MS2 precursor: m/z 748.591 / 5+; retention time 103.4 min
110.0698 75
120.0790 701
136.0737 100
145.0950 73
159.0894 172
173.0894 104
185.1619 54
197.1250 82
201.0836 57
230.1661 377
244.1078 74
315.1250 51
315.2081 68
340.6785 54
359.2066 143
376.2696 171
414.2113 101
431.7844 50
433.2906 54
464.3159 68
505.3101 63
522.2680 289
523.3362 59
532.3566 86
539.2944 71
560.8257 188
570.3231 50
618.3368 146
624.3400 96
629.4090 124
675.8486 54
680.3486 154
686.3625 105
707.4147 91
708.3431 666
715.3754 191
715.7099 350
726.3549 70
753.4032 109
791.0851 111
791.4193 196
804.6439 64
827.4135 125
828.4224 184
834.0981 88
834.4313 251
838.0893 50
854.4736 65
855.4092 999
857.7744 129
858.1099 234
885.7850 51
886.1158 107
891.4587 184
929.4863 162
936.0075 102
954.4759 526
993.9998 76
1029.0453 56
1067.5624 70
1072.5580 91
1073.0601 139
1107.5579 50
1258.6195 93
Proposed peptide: [TMT6plex]-EYWFVLTAENLSWYK[TMT6plex]DDEEK[TMT6plex]EK[TMT6plex], secure
PTMs: a TMT 6/10/11-plex tag on the N-terminus, a TMT 6/10/11-plex tag on K15, a TMT 6/10/11-plex tag on K20 and a TMT 6/10/11-plex tag on K22
Matched intensity: 78%
Bonds covered: 19 of 21
From protein: Dynamin-1 (Dnm1, P39053)
Order not fixed by the main ion series: N10-L11
Explained peaks: y1+ 376.2696; y2+ 505.3101; y3++ 431.7844; y5++ 560.8257; y6++ 618.3368; y7++ 675.8486; y8++ 854.4736; y9++ 936.0075; y9+++ 624.3400; y10++ 1029.0453; y10+++ 686.3625; y11++ 1072.5580; y11+++ 715.3754; y13+++ 791.0851; y14+++ 834.0981; y15+++ 857.7744; y16+++ 891.4587; b1+ 359.2066; b2+ 522.2680; b3+ 708.3431; b4+ 855.4092; b5+ 954.4759; b6+ 1067.5624; a3+ 680.3486; a4+ 827.4135; internal TA-CO 145.0950; internal TA 173.0894; internal AE 201.0836; internal AEN 315.1250; Imm-F 120.0790; Imm-Y 136.0737; Imm-W 159.0894; intact tag 230.1661; y11+++ isotope 715.7099; y13+++ isotope 791.4193; y14+++ isotope 834.4313; y15+++ isotope 858.1099; y11++ isotope 1073.0601

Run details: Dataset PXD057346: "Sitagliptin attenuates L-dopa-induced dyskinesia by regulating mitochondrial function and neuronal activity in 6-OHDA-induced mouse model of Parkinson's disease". The biological material was derived from Mus musculus. Sample details: run type: fraction series; material: striatum; mixed conditions: vehicle + L-dopa and sitagliptin + L-dopa; fraction: fraction 11. Protein cleavage by trypsin. Data were collected with HCD fragmentation on Orbitrap Exploris 240.